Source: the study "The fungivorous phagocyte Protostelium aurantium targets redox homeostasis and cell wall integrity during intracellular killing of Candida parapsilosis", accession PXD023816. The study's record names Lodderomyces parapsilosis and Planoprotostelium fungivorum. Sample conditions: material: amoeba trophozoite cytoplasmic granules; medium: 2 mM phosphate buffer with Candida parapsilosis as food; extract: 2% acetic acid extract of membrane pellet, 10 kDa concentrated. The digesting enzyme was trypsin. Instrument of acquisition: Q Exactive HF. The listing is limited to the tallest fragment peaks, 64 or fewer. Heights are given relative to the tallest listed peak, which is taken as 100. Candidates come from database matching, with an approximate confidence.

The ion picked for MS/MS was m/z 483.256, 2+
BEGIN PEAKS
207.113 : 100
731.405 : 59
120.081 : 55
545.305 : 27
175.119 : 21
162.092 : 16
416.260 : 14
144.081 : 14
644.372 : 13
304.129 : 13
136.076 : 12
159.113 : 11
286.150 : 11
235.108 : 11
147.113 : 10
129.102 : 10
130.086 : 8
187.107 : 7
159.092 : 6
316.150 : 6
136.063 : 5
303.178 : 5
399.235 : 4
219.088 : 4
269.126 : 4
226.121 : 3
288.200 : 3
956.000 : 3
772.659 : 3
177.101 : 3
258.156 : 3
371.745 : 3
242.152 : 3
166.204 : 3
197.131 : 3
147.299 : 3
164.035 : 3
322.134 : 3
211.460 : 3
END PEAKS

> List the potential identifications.
1. SFSVELQR: 99%

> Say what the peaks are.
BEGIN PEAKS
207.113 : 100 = a2+
731.405 : 59 = y6+
120.081 : 55 = imm. F
545.305 : 27 = y4+
175.119 : 21 = y1+
162.092 : 16 = unknown
416.260 : 14 = y3+
144.081 : 14 = unknown
644.372 : 13 = y5+
304.129 : 13 = b3-H2O+
136.076 : 12 = unknown
159.113 : 11 = internal SV-CO
286.150 : 11 = y2-NH3+
235.108 : 11 = b2+
147.113 : 10 = unknown
129.102 : 10 = unknown
130.086 : 8 = unknown
187.107 : 7 = internal SV
159.092 : 6 = unknown
316.150 : 6 = internal SVE
136.063 : 5 = unknown
303.178 : 5 = y2+
399.235 : 4 = y3-NH3+
219.088 : 4 = unknown
269.126 : 4 = unknown
226.121 : 3 = unknown
288.200 : 3 = unknown
956.000 : 3 = unknown
772.659 : 3 = unknown
177.101 : 3 = unknown
258.156 : 3 = unknown
371.745 : 3 = unknown
242.152 : 3 = internal LQ
166.204 : 3 = unknown
197.131 : 3 = unknown
147.299 : 3 = unknown
164.035 : 3 = unknown
322.134 : 3 = unknown
211.460 : 3 = unknown
END PEAKS

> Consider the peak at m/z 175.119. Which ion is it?
m/z 175.119 is y1+: the last residue (R), charge 1+.

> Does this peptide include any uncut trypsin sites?
No missed sites.

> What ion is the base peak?
Ion a2+ is the peak at m/z 207.113: the first 2 residues (SF), charge 1+, minus CO.